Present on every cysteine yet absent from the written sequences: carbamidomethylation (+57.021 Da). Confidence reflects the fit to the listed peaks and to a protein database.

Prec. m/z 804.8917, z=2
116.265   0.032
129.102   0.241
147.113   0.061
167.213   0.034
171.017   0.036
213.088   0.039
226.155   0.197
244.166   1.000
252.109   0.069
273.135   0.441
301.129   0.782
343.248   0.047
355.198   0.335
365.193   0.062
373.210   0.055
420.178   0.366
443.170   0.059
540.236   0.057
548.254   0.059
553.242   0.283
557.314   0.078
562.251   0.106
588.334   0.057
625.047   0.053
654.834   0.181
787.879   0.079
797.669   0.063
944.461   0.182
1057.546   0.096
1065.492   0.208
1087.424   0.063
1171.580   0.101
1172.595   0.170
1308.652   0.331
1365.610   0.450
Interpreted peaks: y(1) at 147.113, y(2) at 244.166, y(3) at 373.210, y(8) at 944.461, y(9) at 1057.546, y(10) at 1171.580, y(11) at 1308.652, y(11)++ at 654.834, b(2) at 301.129, b(9)++ at 562.251, b(11) at 1365.610, y(1)-H2O at 129.102, y(2)-H2O at 226.155, y(3)-H2O at 355.198, b(3)-H2O at 420.178, b(9)-H2O++ at 553.242, a(2) at 273.135, internal HN at 252.109, internal HNI at 365.193
Best hit: HYHNIENNTLEPK (0.99)
Modifications: none | Chemical formula: C70H105N21O23 | Calculated mass: 1607.7692 Da | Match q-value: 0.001 | Precursor neutral mass: 1607.769 Da

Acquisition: Sample details: organism: Helicobacter pylori. The proteins underwent trypsin digestion.